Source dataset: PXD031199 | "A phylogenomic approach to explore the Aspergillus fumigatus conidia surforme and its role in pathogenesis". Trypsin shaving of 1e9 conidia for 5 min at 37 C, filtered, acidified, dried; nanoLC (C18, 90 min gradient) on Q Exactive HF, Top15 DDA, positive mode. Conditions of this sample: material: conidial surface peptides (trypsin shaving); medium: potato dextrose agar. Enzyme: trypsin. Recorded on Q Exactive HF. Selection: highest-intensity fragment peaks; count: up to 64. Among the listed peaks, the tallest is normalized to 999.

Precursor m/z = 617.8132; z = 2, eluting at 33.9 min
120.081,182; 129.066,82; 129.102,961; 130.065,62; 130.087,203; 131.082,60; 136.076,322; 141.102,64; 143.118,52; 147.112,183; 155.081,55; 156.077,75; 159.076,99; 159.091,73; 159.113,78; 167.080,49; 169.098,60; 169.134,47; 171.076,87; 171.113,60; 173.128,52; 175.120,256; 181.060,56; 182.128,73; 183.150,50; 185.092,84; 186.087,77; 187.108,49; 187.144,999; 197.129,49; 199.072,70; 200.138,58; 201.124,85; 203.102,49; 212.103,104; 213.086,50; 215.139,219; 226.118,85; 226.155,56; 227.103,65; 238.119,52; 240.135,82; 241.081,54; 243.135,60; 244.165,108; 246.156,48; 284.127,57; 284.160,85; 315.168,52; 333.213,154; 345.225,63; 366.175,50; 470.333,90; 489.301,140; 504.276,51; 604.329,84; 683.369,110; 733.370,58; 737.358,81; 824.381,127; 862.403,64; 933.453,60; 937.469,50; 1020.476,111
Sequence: TLSAEEDGVSVK
Confidence: secure, 99%
Calculated monoisotopic mass: 1233.6089 Da; Share of listed intensity explained: 46%; Bonds covered: 8 of 11; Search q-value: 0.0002; Precursor neutral mass: 1233.612 Da; Residues the ladder does not order: T1-L2, G8-V9, S10-V11
Annotated peaks: 129.102 [y1-H2O]; 130.087 [y1-NH3]; 147.112 [y1]; 187.144 [a2]; 197.129 [b2-H2O]; 215.139 [b2]; 284.160 [b3-H2O]; 333.213 [y3]; 489.301 [y5]; 604.329 [y6]; 733.370 [y7]; 862.403 [y8]; 933.453 [y9]; 1020.476 [y10]